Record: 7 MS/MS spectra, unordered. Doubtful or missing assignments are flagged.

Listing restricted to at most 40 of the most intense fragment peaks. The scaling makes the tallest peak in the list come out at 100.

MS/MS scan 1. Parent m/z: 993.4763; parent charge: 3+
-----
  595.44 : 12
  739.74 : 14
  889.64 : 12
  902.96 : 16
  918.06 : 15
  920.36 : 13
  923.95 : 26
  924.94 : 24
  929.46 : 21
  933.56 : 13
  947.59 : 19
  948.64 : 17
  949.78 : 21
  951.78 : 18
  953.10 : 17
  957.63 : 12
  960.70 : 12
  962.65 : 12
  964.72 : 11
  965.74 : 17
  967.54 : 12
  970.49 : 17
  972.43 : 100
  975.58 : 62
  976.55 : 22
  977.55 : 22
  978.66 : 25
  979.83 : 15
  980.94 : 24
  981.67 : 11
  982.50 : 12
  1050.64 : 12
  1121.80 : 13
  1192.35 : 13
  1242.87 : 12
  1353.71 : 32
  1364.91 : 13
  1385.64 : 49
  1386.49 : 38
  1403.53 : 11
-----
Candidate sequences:
1. HAPM[Oxidation]HLDEVKPDGAVNEAVEQVAYADR at M+1, 45%
2. HAPM[Oxidation]HLDEVKPDGAVN[Deamidated]EAVEQVAYADR, 35%
Identified fragments under the best match:
-----
  595.44 : 12 <y5>
  739.74 : 14 <?>
  889.64 : 12 <?>
  902.96 : 16 <?>
  918.06 : 15 <?>
  920.36 : 13 <?>
  923.95 : 26 <?>
  924.94 : 24 <?>
  929.46 : 21 <?>
  933.56 : 13 <y8-H2O>
  947.59 : 19 <b8>
  948.64 : 17 <?>
  949.78 : 21 <?>
  951.78 : 18 <y8>
  953.10 : 17 <?>
  957.63 : 12 <?>
  960.70 : 12 <?>
  962.65 : 12 <?>
  964.72 : 11 <b18²⁺>
  965.74 : 17 <?>
  967.54 : 12 <?>
  970.49 : 17 <?>
  972.43 : 100 <?>
  975.58 : 62 <?>
  976.55 : 22 <?>
  977.55 : 22 <?>
  978.66 : 25 <?>
  979.83 : 15 <?>
  980.94 : 24 <?>
  981.67 : 11 <?>
  982.50 : 12 <?>
  1050.64 : 12 <y9>
  1121.80 : 13 <y10>
  1192.35 : 13 <b22²⁺>
  1242.87 : 12 <?>
  1353.71 : 32 <?>
  1364.91 : 13 <y12>
  1385.64 : 49 <y25²⁺>
  1386.49 : 38 <?>
  1403.53 : 11 <?>
-----

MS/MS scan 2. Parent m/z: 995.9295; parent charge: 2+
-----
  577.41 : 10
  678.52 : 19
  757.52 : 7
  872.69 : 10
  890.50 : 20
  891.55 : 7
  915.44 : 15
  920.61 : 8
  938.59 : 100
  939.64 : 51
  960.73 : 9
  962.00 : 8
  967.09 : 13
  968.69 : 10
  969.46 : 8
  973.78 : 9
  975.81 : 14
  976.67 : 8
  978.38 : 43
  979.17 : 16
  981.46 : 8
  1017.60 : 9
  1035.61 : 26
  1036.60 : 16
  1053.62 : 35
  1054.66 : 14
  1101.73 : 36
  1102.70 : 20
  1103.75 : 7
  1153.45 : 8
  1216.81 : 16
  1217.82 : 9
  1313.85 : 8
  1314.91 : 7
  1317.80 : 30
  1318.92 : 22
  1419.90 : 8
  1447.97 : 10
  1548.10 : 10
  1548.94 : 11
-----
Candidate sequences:
1. SGGLETETDYPYTGNSN[Deamidated]GK, 75%
2. SGGLETETDYPYTGN[Deamidated]SNGK, 15%
Identified fragments under the best match:
-----
  577.41 : 10 <y6>
  678.52 : 19 <y7>
  757.52 : 7 <b8-H2O>
  872.69 : 10 <b9-H2O>
  890.50 : 20 <b9>
  891.55 : 7 <b9 13C>
  915.44 : 15 <?>
  920.61 : 8 <y9-H2O>
  938.59 : 100 <y9>
  939.64 : 51 <y9 13C>
  960.73 : 9 <?>
  962.00 : 8 <?>
  967.09 : 13 <?>
  968.69 : 10 <?>
  969.46 : 8 <?>
  973.78 : 9 <?>
  975.81 : 14 <?>
  976.67 : 8 <?>
  978.38 : 43 <?>
  979.17 : 16 <?>
  981.46 : 8 <?>
  1017.60 : 9 <?>
  1035.61 : 26 <b10-H2O>
  1036.60 : 16 <b10-H2O 13C>
  1053.62 : 35 <b10>
  1054.66 : 14 <b10 13C>
  1101.73 : 36 <y10>
  1102.70 : 20 <y10 13C>
  1103.75 : 7 <?>
  1153.45 : 8 <?>
  1216.81 : 16 <y11>
  1217.82 : 9 <y11 13C>
  1313.85 : 8 <b12>
  1314.91 : 7 <b12 13C>
  1317.80 : 30 <y12>
  1318.92 : 22 <y12 13C>
  1419.90 : 8 <?>
  1447.97 : 10 <?>
  1548.10 : 10 <?>
  1548.94 : 11 <?>
-----

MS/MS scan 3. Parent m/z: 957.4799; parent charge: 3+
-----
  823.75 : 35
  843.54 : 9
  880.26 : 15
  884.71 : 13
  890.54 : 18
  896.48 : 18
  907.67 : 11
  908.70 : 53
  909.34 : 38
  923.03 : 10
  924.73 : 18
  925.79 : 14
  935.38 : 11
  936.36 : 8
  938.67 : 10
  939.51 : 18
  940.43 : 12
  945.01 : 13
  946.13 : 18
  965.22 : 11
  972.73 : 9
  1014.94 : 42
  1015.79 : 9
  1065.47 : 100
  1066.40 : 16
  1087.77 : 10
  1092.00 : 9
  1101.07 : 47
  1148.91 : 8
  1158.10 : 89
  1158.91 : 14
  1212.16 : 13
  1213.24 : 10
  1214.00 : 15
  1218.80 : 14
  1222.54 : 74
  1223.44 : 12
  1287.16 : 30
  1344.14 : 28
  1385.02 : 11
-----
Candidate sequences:
1. IANEENATVLGIGADALMDAHELDFLK, 90%
Identified fragments:
-----
  823.75 : 35 <y15²⁺>
  843.54 : 9 <b8>
  880.26 : 15 <y16²⁺>
  884.71 : 13 <?>
  890.54 : 18 <?>
  896.48 : 18 <?>
  907.67 : 11 <?>
  908.70 : 53 <y17²⁺>
  909.34 : 38 <?>
  923.03 : 10 <?>
  924.73 : 18 <?>
  925.79 : 14 <?>
  935.38 : 11 <?>
  936.36 : 8 <?>
  938.67 : 10 <?>
  939.51 : 18 <?>
  940.43 : 12 <?>
  945.01 : 13 <?>
  946.13 : 18 <?>
  965.22 : 11 <y18²⁺>
  972.73 : 9 <?>
  1014.94 : 42 <y19²⁺>
  1015.79 : 9 <?>
  1065.47 : 100 <y20²⁺>
  1066.40 : 16 <?>
  1087.77 : 10 <?>
  1092.00 : 9 <?>
  1101.07 : 47 <?>
  1148.91 : 8 <?>
  1158.10 : 89 <?>
  1158.91 : 14 <?>
  1212.16 : 13 <?>
  1213.24 : 10 <?>
  1214.00 : 15 <?>
  1218.80 : 14 <?>
  1222.54 : 74 <y23²⁺>
  1223.44 : 12 <?>
  1287.16 : 30 <?>
  1344.14 : 28 <y25²⁺>
  1385.02 : 11 <?>
-----

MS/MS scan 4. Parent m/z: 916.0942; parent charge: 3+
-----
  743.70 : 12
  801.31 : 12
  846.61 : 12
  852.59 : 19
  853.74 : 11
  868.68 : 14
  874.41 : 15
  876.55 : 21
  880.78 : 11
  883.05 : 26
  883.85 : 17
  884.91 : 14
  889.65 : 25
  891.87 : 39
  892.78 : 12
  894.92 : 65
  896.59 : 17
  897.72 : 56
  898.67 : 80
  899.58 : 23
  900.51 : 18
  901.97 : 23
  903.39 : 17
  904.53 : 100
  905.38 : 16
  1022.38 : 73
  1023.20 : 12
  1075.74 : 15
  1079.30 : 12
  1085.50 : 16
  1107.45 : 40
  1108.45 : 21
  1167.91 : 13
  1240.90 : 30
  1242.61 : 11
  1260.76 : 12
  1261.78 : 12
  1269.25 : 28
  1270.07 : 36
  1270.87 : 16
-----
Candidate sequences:
1. AHGPAVGLPTEDDM[Oxidation]GN[Deamidated]SEVGHNALGAGR, 40%
2. AHGPAVGLPTEDDM[Oxidation]GNSEVGHNALGAGR at M+1, 30%
3. AHGPAVGLPTEDDM[Oxidation]GNSEVGHN[Deamidated]ALGAGR, 10%
Identified fragments under the best match:
-----
  743.70 : 12 <y15²⁺>
  801.31 : 12 <y16²⁺>
  846.61 : 12 <?>
  852.59 : 19 <y9>
  853.74 : 11 <y9 13C>
  868.68 : 14 <?>
  874.41 : 15 <?>
  876.55 : 21 <?>
  880.78 : 11 <?>
  883.05 : 26 <?>
  883.85 : 17 <?>
  884.91 : 14 <?>
  889.65 : 25 <?>
  891.87 : 39 <?>
  892.78 : 12 <?>
  894.92 : 65 <?>
  896.59 : 17 <?>
  897.72 : 56 <?>
  898.67 : 80 <b18²⁺>
  899.58 : 23 <?>
  900.51 : 18 <?>
  901.97 : 23 <?>
  903.39 : 17 <?>
  904.53 : 100 <?>
  905.38 : 16 <?>
  1022.38 : 73 <y20²⁺>
  1023.20 : 12 <?>
  1075.74 : 15 <?>
  1079.30 : 12 <y21²⁺>
  1085.50 : 16 <?>
  1107.45 : 40 <y22²⁺>
  1108.45 : 21 <?>
  1167.91 : 13 <?>
  1240.90 : 30 <?>
  1242.61 : 11 <b13-H2O>
  1260.76 : 12 <b13 or y26-H2O²⁺>
  1261.78 : 12 <?>
  1269.25 : 28 <?>
  1270.07 : 36 <y26²⁺>
  1270.87 : 16 <?>
-----

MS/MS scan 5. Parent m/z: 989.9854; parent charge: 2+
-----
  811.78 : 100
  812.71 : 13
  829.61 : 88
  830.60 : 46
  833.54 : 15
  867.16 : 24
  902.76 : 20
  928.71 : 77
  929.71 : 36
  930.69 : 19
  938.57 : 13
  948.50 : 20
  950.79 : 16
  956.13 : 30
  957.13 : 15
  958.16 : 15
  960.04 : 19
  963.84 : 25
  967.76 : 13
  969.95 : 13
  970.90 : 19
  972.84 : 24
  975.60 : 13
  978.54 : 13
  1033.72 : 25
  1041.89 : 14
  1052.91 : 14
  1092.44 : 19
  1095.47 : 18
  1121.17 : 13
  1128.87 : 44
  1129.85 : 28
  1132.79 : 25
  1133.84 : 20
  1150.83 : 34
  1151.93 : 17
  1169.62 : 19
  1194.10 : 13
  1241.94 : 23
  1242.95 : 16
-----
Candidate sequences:
1. AYETSWLSIVPW[Dioxidation]GFYK, 35%
Identified fragments:
-----
  811.78 : 100 <?>
  812.71 : 13 <?>
  829.61 : 88 <y6>
  830.60 : 46 <y6 13C>
  833.54 : 15 <b7-H2O>
  867.16 : 24 <?>
  902.76 : 20 <?>
  928.71 : 77 <y7>
  929.71 : 36 <y7 13C>
  930.69 : 19 <?>
  938.57 : 13 <b8>
  948.50 : 20 <?>
  950.79 : 16 <?>
  956.13 : 30 <?>
  957.13 : 15 <?>
  958.16 : 15 <?>
  960.04 : 19 <?>
  963.84 : 25 <?>
  967.76 : 13 <?>
  969.95 : 13 <?>
  970.90 : 19 <?>
  972.84 : 24 <?>
  975.60 : 13 <?>
  978.54 : 13 <?>
  1033.72 : 25 <b9-H2O>
  1041.89 : 14 <y8>
  1052.91 : 14 <?>
  1092.44 : 19 <?>
  1095.47 : 18 <?>
  1121.17 : 13 <?>
  1128.87 : 44 <y9>
  1129.85 : 28 <y9 13C>
  1132.79 : 25 <b10-H2O>
  1133.84 : 20 <b10-H2O 13C>
  1150.83 : 34 <b10>
  1151.93 : 17 <b10 13C>
  1169.62 : 19 <?>
  1194.10 : 13 <?>
  1241.94 : 23 <y10>
  1242.95 : 16 <y10 13C>
-----

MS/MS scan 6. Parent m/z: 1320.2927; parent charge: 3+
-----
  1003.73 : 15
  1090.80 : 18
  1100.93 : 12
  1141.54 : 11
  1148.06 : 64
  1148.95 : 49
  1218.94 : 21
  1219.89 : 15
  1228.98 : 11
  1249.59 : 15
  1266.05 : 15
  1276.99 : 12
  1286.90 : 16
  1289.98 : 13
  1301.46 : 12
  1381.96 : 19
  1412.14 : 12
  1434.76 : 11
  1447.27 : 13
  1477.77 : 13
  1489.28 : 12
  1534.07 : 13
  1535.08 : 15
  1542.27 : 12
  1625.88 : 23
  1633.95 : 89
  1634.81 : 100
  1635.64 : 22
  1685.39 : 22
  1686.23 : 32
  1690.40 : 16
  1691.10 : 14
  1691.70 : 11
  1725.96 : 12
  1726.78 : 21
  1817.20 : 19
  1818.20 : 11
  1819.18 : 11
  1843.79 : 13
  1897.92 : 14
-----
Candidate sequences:
1. SAANYALPYLMGWHYATEVN[Deamidated]GIDEAGASGASVSGTTAPR at M+2, 60%
Identified fragments:
-----
  1003.73 : 15 <y11>
  1090.80 : 18 <y12>
  1100.93 : 12 <?>
  1141.54 : 11 <?>
  1148.06 : 64 <?>
  1148.95 : 49 <?>
  1218.94 : 21 <y14>
  1219.89 : 15 <y14 13C>
  1228.98 : 11 <?>
  1249.59 : 15 <?>
  1266.05 : 15 <?>
  1276.99 : 12 <?>
  1286.90 : 16 <?>
  1289.98 : 13 <y15>
  1301.46 : 12 <?>
  1381.96 : 19 <y28²⁺>
  1412.14 : 12 <?>
  1434.76 : 11 <?>
  1447.27 : 13 <y29²⁺>
  1477.77 : 13 <b28²⁺>
  1489.28 : 12 <?>
  1534.07 : 13 <y17>
  1535.08 : 15 <y17 13C>
  1542.27 : 12 <?>
  1625.88 : 23 <?>
  1633.95 : 89 <y32²⁺>
  1634.81 : 100 <?>
  1635.64 : 22 <?>
  1685.39 : 22 <?>
  1686.23 : 32 <?>
  1690.40 : 16 <y33²⁺>
  1691.10 : 14 <?>
  1691.70 : 11 <?>
  1725.96 : 12 <y34²⁺>
  1726.78 : 21 <?>
  1817.20 : 19 <?>
  1818.20 : 11 <?>
  1819.18 : 11 <?>
  1843.79 : 13 <b37²⁺>
  1897.92 : 14 <?>
-----

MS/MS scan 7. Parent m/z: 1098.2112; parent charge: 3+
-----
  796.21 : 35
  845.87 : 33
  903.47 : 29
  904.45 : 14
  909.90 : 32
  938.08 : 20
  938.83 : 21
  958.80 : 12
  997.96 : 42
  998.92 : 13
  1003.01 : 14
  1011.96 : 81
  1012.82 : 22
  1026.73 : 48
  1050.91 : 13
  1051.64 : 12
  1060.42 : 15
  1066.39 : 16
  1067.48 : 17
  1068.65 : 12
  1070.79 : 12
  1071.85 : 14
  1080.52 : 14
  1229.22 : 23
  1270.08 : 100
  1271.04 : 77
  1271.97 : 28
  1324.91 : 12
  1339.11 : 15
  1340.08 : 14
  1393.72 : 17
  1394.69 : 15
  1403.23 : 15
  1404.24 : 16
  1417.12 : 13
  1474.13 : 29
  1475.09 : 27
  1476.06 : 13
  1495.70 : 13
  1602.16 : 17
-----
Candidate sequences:
1. VDATVEHDLSQEHEVQGFPTIFFFVDGVK at M+2, 55%
2. VDATVEHDLSQ[Deamidated]EHEVQGFPTIFFFVDGVK at M+1, 30%
Identified fragments under the best match:
-----
  796.21 : 35 <b14²⁺>
  845.87 : 33 <b15²⁺>
  903.47 : 29 <?>
  904.45 : 14 <?>
  909.90 : 32 <b16²⁺>
  938.08 : 20 <b17²⁺>
  938.83 : 21 <?>
  958.80 : 12 <y8>
  997.96 : 42 <?>
  998.92 : 13 <?>
  1003.01 : 14 <?>
  1011.96 : 81 <b18²⁺>
  1012.82 : 22 <?>
  1026.73 : 48 <?>
  1050.91 : 13 <?>
  1051.64 : 12 <?>
  1060.42 : 15 <b19²⁺>
  1066.39 : 16 <?>
  1067.48 : 17 <?>
  1068.65 : 12 <?>
  1070.79 : 12 <?>
  1071.85 : 14 <y9>
  1080.52 : 14 <?>
  1229.22 : 23 <?>
  1270.08 : 100 <y11>
  1271.04 : 77 <y11 13C>
  1271.97 : 28 <?>
  1324.91 : 12 <b12>
  1339.11 : 15 <y23²⁺>
  1340.08 : 14 <?>
  1393.72 : 17 <?>
  1394.69 : 15 <?>
  1403.23 : 15 <?>
  1404.24 : 16 <?>
  1417.12 : 13 <y12>
  1474.13 : 29 <y13>
  1475.09 : 27 <y13 13C>
  1476.06 : 13 <?>
  1495.70 : 13 <?>
  1602.16 : 17 <y14>
-----

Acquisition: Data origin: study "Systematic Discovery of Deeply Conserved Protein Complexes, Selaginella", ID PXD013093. In terms of species, the sample is from Selaginella moellendorffii. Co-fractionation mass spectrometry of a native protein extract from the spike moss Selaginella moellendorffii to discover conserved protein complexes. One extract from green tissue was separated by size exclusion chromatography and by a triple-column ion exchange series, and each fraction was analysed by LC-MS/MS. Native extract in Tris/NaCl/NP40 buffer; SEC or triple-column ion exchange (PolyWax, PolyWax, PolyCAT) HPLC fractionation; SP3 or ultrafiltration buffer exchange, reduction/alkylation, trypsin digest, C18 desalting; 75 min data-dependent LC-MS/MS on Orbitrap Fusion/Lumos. Proteolysis was carried out with trypsin. Acquisition instrument: Orbitrap Fusion Lumos. Expect fragment mass errors of up to 0.5 m/z.